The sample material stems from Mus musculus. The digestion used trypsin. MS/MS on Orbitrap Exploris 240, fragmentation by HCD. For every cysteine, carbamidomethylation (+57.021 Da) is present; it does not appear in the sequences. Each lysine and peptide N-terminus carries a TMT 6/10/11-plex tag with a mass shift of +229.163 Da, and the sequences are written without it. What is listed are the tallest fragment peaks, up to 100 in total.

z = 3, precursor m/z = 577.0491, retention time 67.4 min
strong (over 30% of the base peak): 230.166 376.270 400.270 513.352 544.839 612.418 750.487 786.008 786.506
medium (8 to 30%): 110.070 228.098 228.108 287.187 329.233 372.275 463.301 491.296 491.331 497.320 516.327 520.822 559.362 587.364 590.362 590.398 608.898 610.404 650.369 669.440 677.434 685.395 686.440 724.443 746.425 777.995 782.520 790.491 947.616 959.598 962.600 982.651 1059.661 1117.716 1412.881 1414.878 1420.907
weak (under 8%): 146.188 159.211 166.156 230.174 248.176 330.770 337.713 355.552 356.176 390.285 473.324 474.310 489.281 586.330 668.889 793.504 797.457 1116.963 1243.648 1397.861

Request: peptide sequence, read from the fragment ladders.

Precursor: m/z 577.0491; charge: 3+; neutral mass: 1728.125 Da.

Series: y; read from: C-terminus; start: water plus a proton (19.018):
y1 376.270: +357.252 = K(+229.16)
y2 491.296: +115.026 = D
y3 590.362: +99.066 = V
y4 947.616: +357.254 = K(+229.16)
y6 1117.716: +170.100 = a mass that would fit A + V, or G + L/I
End of the y ladder to MH+: 611.42 = unidentified residues

With a proton (1.007) as the starting point, the b ladder from the N-terminus reads:
b1 287.187: +286.180 = G with the terminal +229.16
b2 400.270: +113.083 = L/I
b3 513.352: +113.082 = L/I
b4 612.418: +99.066 = V
b5 669.440: +57.022 = G
b6 782.520: +113.080 = L/I

Sequence matched: GILVGIKVDK (theoretical mass 1728.148 Da). Telling L from I takes more than these masses.

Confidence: 99%
Fragment matches:
- y1, 376.270
- y2, 491.296
- y3, 590.362
- y4, 947.616
- y4^2, 474.310
- y6, 1117.716
- y6^2, 559.362
- y7^2, 608.898
- b1, 287.187
- b2, 400.270
- b3, 513.352
- b4, 612.418
- b5, 669.440
- b6, 782.520
- b9^2, 677.434
- a2, 372.275
- intact tag, 230.166